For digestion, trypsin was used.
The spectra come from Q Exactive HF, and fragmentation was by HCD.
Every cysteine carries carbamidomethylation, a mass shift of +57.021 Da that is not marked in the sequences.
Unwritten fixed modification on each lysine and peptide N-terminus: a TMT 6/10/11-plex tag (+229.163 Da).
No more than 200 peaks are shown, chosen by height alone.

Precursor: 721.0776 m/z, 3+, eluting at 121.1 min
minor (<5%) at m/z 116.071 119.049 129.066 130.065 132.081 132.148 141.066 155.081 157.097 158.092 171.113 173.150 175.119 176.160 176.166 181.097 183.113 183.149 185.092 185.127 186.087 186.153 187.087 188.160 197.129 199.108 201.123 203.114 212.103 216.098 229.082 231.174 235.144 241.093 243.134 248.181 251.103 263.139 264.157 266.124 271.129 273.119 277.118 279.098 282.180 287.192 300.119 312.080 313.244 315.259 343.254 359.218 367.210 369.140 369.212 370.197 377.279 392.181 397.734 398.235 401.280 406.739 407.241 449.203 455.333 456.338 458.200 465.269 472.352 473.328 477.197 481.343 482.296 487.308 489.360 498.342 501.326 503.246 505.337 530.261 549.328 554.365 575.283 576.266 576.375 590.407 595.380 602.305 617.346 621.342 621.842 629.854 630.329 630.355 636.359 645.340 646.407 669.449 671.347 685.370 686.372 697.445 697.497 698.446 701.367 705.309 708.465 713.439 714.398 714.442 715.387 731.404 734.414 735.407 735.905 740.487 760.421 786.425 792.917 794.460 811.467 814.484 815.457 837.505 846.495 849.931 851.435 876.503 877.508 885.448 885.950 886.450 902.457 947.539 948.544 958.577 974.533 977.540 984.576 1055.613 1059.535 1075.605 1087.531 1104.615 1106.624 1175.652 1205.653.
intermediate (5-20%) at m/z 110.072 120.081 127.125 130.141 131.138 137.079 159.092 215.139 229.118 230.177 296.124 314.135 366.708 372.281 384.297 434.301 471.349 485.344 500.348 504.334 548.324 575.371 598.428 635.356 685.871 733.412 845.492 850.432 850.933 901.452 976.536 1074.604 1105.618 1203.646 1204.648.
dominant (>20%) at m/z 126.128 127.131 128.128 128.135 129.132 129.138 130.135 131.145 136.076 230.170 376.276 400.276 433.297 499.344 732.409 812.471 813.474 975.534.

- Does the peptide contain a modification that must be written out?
  None to report.

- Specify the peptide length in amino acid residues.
  Length: 16 residues.

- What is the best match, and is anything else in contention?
  GLVPTDYVEILPSDGK
Confidence in the match: very high, 99%

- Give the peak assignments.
  812.471 (b6), 136.076 (immonium Y), 499.344 (b3), 732.409 (y5), 433.297 (y2), 131.145 (reporter ion), 126.128 (reporter ion), 975.534 (b7), 813.474 (b6 M+1), 230.170 (intact tag), 400.276 (b2), 129.132 (reporter ion), 130.135 (reporter ion), 129.138 (reporter ion), 128.135 (reporter ion), 376.276 (y1), 128.128 (reporter ion), 127.131 (reporter ion), 635.356 (y4), 131.138 (reporter ion), 733.412 (y5 M+1), 127.125 (reporter ion), 130.141 (reporter ion), 976.536 (b7 M+1), 314.135 (PTD internal), 500.348 (b3 M+1), 548.324 (y3), 1203.646 (b9), 296.124 (PTD-H2O internal), 471.349 (a3), 1204.648 (b9 M+1), 229.118 (VE internal), 372.281 (a2), 1074.604 (b8), 434.301 (y2 M+1), 137.079 (immonium Y M+1), 366.708 (y5^2+), 845.492 (y6), 215.139 (EI-CO internal), 636.359 (y4 M+1), 157.097 (PS-CO internal), 697.445 (b5), 287.192 (b1), 714.398 (y5-H2O), 947.539 (a7), 251.103 (DY-CO internal), 235.144 (YV-CO internal), 1075.605 (b8 M+1), 401.280 (b2 M+1), 814.484 (b6 M+2), 201.123 (VE-CO internal), 185.092 (PS internal), 197.129 (VP internal), 263.139 (YV internal), 231.174 (intact tag M+1), 549.328 (y3 M+1), 477.197 (PTDY internal), 243.134 (EI internal), 377.279 (y1 M+1), 734.414 (y5 M+2), 1175.652 (a9), 846.495 (y6 M+1), 279.098 (DY internal), 977.540 (b7 M+2), 181.097 (PT-H2O internal), 1205.653 (b9 M+2), 199.108 (PT internal), 617.346 (y4-H2O), 576.266 (PTDYV internal), 794.460 (b6-H2O), 948.544 (a7 M+1), 392.181 (YVE internal), 132.148 (reporter ion M+1), 698.446 (b5 M+1), 705.309 (PTDYVE internal), 669.449 (a5), 171.113 (PT-CO internal), 472.352 (a3 M+1), 367.210 (y5^2+ M+1), 958.577 (y7), 300.119 (PSD internal)